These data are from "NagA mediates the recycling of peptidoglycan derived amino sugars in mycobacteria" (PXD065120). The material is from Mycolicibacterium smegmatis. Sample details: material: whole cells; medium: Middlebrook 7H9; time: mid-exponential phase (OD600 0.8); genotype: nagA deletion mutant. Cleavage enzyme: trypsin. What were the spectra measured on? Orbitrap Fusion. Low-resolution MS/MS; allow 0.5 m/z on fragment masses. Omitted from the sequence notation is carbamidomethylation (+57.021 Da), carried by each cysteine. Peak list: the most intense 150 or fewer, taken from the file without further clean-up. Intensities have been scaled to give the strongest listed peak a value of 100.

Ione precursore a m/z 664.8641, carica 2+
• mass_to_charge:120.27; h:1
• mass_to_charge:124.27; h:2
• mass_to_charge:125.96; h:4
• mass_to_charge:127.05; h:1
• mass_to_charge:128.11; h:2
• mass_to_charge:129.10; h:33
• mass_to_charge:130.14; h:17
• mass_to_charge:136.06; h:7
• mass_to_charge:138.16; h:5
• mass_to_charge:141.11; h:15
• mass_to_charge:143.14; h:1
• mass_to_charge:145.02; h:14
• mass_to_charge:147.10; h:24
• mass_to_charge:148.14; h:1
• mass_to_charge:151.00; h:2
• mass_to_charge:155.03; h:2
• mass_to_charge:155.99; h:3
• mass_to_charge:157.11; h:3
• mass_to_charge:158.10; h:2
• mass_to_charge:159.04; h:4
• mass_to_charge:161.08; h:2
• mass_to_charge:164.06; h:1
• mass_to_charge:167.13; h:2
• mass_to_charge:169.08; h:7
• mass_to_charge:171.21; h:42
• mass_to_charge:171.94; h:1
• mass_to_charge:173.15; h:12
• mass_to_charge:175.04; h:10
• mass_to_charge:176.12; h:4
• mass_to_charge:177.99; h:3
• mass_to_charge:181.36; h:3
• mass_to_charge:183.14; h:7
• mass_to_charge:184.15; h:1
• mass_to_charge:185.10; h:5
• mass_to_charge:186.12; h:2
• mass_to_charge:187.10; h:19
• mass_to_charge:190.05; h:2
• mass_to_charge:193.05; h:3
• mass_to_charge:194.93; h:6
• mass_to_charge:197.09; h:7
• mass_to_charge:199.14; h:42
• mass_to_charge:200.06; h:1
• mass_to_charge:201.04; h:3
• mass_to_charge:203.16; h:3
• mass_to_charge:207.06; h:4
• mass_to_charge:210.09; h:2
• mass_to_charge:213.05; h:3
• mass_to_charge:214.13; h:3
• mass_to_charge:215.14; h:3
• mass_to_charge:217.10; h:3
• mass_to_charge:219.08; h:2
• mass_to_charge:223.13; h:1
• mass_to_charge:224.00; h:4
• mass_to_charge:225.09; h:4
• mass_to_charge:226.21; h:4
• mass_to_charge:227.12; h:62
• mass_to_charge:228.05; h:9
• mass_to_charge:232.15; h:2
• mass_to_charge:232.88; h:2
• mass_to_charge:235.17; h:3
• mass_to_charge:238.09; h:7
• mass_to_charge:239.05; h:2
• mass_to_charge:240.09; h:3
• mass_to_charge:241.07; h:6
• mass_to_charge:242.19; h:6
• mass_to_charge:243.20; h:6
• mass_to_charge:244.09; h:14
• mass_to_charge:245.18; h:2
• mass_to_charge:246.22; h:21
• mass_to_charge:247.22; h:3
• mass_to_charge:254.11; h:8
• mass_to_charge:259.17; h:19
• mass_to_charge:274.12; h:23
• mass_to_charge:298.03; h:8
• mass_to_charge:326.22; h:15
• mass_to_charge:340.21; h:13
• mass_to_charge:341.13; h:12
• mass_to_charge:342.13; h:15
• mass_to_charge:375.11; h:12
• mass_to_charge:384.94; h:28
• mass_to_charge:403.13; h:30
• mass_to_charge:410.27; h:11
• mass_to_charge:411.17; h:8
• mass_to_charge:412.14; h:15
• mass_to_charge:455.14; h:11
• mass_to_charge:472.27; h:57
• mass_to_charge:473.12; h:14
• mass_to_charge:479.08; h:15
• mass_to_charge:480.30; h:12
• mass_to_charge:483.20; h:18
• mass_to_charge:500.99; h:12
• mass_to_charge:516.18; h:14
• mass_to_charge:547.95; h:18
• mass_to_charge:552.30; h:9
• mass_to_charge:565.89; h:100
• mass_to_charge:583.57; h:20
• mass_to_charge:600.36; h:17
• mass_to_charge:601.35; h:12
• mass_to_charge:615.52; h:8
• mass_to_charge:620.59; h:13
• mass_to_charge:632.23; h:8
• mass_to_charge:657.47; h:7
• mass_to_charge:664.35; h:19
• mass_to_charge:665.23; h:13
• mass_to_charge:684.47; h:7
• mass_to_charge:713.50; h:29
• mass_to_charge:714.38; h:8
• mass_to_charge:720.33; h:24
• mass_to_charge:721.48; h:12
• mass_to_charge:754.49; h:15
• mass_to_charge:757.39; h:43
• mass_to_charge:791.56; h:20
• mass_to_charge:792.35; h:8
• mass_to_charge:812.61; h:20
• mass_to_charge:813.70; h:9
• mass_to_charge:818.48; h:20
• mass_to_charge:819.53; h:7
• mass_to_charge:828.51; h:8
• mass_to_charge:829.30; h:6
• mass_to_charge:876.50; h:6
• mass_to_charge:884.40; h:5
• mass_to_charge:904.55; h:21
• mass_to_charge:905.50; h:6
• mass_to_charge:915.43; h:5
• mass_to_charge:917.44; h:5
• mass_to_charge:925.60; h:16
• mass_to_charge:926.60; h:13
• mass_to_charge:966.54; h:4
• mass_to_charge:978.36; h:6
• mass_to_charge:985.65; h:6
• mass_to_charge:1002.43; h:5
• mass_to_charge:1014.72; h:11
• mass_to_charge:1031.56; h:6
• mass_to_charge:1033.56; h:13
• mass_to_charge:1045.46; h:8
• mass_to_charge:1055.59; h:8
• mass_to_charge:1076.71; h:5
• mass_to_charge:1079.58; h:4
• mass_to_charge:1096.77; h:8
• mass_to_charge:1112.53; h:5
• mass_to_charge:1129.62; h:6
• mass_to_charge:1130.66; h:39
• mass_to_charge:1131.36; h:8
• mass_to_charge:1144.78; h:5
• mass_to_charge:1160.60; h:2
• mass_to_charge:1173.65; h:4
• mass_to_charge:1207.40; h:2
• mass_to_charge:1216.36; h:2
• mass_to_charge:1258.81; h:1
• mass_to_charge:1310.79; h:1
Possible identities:
#1 VVPELAHTSTFK | 0.99
PTMs: none; Precursor error: +0.0 ppm; Explained intensity: 25%; Backbone bonds with an ion: 8 of 11; Organism: Mycolicibacterium smegmatis; Precursor neutral mass: 1327.714 Da
Matched peaks: y(1) +K (147.10), y(5) (583.57), y(6) +H (720.33), y(7) +A (791.56), y(8) +L (904.55), y(9) +E (1033.56), y(10) +P (1130.66), y(10)^2 (565.89), y(11)^2 +V (615.52), b(2) +VV (199.14), y(1)-H2O (129.10), a(2) (171.21), y(6) isotope (721.48), y(8) isotope (905.50)